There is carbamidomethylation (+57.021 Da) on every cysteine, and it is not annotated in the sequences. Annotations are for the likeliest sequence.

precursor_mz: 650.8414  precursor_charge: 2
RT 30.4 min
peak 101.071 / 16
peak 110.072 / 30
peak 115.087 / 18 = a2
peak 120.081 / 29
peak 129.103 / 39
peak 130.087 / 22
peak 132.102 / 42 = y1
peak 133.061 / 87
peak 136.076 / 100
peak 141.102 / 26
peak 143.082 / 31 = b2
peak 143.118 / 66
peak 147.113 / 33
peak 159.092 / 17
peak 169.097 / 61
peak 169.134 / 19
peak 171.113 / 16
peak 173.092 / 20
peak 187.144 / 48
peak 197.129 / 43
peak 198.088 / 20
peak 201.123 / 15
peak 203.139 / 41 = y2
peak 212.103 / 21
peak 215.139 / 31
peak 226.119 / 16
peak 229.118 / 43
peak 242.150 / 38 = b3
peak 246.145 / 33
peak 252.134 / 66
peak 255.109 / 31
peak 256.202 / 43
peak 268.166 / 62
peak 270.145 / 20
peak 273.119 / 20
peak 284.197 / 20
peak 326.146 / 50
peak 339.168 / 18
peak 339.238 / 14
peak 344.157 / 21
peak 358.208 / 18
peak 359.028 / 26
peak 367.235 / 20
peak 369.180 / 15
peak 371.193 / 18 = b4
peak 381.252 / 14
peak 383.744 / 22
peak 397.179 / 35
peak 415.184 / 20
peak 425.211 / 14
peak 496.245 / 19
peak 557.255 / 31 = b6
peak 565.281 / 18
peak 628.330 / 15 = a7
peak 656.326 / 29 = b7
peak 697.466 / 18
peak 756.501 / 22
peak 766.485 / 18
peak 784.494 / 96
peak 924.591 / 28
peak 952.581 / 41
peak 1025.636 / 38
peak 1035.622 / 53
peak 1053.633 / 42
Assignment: AAVEEGVVAGGGTAL, probability 0.90
Precursor error: +0.9 ppm; Intensity explained: 13%; Bonds covered: 7 of 14; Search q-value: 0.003; Residues whose order the peaks leave open: E5-G6, V8-T13

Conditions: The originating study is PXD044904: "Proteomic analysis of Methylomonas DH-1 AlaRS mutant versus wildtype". Source organism: Methylomonas sp. Sample details: strain: DH-1; material: cells; medium: nitrate mineral salts medium with 20% methane. Digestion enzyme: trypsin. Setup: Q Exactive Plus, HCD.